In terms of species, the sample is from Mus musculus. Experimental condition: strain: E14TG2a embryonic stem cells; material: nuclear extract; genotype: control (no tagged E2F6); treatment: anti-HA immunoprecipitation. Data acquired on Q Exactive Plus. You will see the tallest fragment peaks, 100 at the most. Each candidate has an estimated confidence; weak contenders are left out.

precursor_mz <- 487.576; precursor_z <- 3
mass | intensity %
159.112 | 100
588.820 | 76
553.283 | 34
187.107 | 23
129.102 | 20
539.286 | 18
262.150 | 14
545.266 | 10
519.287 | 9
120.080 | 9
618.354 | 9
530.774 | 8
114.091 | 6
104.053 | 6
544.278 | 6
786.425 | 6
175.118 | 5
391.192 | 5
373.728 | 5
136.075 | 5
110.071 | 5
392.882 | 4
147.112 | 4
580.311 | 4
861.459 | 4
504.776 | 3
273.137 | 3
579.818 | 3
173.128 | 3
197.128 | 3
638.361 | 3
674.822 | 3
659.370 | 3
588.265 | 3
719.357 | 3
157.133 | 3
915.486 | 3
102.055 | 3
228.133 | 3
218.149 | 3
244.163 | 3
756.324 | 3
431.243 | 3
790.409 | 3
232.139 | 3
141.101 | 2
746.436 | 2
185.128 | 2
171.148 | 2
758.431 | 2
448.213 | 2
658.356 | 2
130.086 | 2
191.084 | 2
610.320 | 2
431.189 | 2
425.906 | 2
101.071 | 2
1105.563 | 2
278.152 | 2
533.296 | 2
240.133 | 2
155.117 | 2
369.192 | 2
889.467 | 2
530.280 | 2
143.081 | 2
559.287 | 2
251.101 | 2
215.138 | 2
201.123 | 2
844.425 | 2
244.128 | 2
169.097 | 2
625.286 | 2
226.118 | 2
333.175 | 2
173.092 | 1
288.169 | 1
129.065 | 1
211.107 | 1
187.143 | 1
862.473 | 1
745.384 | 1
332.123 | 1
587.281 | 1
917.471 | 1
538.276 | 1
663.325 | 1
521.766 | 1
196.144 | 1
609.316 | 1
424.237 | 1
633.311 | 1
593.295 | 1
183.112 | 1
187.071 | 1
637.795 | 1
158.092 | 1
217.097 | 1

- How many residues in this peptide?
  It has 12 residues.

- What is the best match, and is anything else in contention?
  SVVS[+79.9663]FDKVKESR (confidence 0.99)

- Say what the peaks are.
  y1 +R 175.118
y2 +S 262.150
y3 +E 391.192
y4 +K 519.287
y5 +V 618.354
y6^2+ +K 373.728
y7^2+ +D 431.243
y8^2+ +F 504.776
b2 +SV 187.107
y1-NH3 158.092
y9-H3PO4^2+ 539.286
y10-H3PO4^2+ 588.820
y11-H3PO4^2+ 638.361
b2-H2O 169.097
b7-H3PO4 745.384
a2 159.112
internal-DK 244.128
imm E 102.055
imm F 120.080

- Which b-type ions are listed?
  b2.